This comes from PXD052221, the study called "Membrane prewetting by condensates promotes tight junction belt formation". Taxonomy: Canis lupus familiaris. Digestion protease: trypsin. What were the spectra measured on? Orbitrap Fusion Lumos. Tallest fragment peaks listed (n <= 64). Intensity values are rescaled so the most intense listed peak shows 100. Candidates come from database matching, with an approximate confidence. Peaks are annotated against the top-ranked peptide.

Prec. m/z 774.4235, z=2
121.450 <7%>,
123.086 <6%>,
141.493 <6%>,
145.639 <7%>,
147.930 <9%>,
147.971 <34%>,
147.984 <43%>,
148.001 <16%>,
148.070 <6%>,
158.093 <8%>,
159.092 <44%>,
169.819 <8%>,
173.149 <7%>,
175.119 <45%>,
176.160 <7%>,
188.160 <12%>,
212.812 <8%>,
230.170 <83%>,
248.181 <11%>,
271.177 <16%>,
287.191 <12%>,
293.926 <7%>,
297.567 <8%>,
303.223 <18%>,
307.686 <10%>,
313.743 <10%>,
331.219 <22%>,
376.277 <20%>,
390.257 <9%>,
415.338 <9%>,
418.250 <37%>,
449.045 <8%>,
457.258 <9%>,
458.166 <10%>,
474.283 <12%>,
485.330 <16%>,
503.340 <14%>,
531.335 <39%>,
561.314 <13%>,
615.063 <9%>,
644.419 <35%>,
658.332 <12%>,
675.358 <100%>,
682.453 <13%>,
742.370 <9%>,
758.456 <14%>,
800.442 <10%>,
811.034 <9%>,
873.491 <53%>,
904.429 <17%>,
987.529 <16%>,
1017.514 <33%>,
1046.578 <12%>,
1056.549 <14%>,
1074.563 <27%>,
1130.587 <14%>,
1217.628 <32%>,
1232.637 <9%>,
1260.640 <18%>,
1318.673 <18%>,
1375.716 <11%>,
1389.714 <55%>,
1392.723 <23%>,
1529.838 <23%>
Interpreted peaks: 175.119 [y1] | 474.283 [y3] | 561.314 [y4] | 675.358 [y5] | 904.429 [y7] | 1017.514 [y8] | 1130.587 [y9] | 1217.628 [y10] | 331.219 [b1] | 418.250 [b2] | 531.335 [b3] | 644.419 [b4] | 758.456 [b5] | 873.491 [b6] | 987.529 [b7] | 1074.563 [b8] | 1260.640 [b9] | 158.093 [y1-NH3] | 271.177 [y2-NH3] | 457.258 [y3-NH3] | 658.332 [y5-NH3] | 1056.549 [b8-H2O] | 303.223 [a1] | 390.257 [a2] | 503.340 [a3] | 159.092 [immonium W] | 230.170 [cleaved tag]
First choice: (+229.16)-TSLLNDNSWIR (0.99)
Modified residues: a TMT 6/10/11-plex tag on the N-terminus | Molecular formula: C65[13C]4H111N18[15N]O21 | Explained intensity: 60% | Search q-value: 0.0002 | Source protein: LIM domain 7 (LMO7, A0A8C0QLF0) | Residues: 1619-1629 | Precursor neutral mass: 1546.832 Da